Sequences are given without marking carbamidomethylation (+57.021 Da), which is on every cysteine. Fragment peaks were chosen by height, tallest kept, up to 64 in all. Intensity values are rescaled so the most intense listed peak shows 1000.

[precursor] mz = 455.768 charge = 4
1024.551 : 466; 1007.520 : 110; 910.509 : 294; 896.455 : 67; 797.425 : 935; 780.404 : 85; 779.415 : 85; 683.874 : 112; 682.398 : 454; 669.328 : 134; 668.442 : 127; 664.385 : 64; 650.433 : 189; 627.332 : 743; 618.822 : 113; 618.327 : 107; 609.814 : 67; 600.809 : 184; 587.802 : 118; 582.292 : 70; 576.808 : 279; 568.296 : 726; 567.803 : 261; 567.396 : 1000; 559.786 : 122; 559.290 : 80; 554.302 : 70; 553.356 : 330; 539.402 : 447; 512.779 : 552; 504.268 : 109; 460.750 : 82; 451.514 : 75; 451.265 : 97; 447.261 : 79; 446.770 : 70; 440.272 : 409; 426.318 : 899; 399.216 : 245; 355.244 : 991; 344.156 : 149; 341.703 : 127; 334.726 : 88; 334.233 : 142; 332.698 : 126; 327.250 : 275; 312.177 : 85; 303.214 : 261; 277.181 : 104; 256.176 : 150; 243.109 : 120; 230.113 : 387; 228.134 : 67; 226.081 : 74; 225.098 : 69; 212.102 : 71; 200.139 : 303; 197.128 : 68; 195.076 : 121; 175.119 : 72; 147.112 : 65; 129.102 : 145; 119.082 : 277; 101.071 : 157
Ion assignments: [(147.112, "y1"), (303.214, "y2"), (440.272, "y3"), (553.356, "y4"), (277.181, "y4^2"), (682.398, "y5"), (341.703, "y5^2"), (797.425, "y6"), (399.216, "y6^2"), (910.509, "y7"), (1024.551, "y8"), (512.779, "y8^2"), (576.808, "y9^2"), (627.332, "y10^2"), (683.874, "y11^2"), (256.176, "b2"), (355.244, "b3"), (567.396, "b5"), (668.442, "b6"), (334.726, "b6^2"), (129.102, "y1-H2O"), (664.385, "y5-H2O"), (332.698, "y5-H2O^2"), (779.415, "y6-H2O"), (780.404, "y6-NH3"), (1007.520, "y8-NH3"), (504.268, "y8-NH3^2"), (567.803, "y9-H2O^2"), (568.296, "y9-NH3^2"), (618.327, "y10-H2O^2"), (618.822, "y10-NH3^2"), (650.433, "b6-H2O"), (446.770, "b8-H2O^2"), (447.261, "b8-NH3^2"), (327.250, "a3"), (539.402, "a5"), (451.265, "prec-H2O^4"), (451.514, "prec-NH3^4"), (200.139, "internal-NI-CO"), (212.102, "internal-TQ-H2O"), (228.134, "internal-NI"), (230.113, "internal-TQ"), (243.109, "internal-QN"), (344.156, "internal-TQN"), (101.071, "Q immonium")]
Leading candidate: RVVVITQNIDELHRK, probability 99%
Chemical formula: C79H138N26O23 | Share of listed intensity explained: 81% | Bond coverage: 13 of 14 | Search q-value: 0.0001 | Source protein: NAD-dependent protein deacylase sirtuin-5, mitochondrial (SIRT5, Q9NXA8) | Location: 134-148 | Taxon: Homo sapiens | Residues whose order the peaks leave open: R1-V2

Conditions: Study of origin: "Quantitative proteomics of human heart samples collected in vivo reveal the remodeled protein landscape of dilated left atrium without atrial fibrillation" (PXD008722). The sample was sourced from Homo sapiens. Enzyme used for proteolysis: trypsin. Tandem mass spectra were obtained on Q Exactive by means of HCD fragmentation.